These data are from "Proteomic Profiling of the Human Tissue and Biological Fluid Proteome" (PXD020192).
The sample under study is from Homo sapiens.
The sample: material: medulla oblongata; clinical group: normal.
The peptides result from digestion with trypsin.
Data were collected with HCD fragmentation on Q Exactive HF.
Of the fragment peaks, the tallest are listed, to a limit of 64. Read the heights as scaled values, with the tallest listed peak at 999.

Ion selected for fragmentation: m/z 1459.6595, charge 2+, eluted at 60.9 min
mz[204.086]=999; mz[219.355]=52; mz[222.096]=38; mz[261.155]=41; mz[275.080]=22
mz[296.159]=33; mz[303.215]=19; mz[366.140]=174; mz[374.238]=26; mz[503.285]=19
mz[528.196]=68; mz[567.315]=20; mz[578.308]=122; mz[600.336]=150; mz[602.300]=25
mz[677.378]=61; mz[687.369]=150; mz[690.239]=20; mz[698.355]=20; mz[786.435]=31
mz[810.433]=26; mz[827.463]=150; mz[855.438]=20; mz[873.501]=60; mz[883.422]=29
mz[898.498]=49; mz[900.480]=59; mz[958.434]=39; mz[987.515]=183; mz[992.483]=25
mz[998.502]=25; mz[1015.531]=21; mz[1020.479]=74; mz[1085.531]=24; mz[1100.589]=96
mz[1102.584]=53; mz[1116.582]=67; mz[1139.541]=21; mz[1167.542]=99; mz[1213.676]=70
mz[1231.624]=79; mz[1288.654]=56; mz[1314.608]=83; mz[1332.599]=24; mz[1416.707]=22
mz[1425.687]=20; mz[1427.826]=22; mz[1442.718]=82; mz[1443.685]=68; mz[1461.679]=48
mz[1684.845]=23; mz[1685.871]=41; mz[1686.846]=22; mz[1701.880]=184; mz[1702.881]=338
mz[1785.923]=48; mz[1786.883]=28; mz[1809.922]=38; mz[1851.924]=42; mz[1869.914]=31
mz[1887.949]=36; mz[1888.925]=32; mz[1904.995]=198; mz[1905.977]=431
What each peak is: 261.16 -> y3 +GGK, 374.24 -> y4 +L, 503.29 -> y5 +E, 600.34 -> y6 +P, 687.37 -> y7 +S, 786.44 -> y8 +V, 900.48 -> y9 +N, 987.52 -> y10 +S, 1100.59 -> y11 +L, 1213.68 -> y12 +L, 1427.83 -> y14 +TL, 275.08 -> b2 +NC[Carbamidomethyl], 602.30 -> b5 +TLL, 1015.53 -> b9, 698.36 -> b6-NH3, 998.50 -> b9-NH3, 1085.53 -> b10-NH3, 204.09 -> ox HexNAc, 366.14 -> ox HexHexNAc, 528.20 -> ox Hex2HexNAc, 1701.88 -> Y0, 1905.00 -> Y1, 1702.88 -> Y0 isotope
Ranking:
1) NC[Carbamidomethyl]TLLLSNVSPELGGK with an N-glycan of composition HexNAc2Hex5 (+1216.423 Da) (unlocalised) [90%]
Neutral mass: 2917.304 Da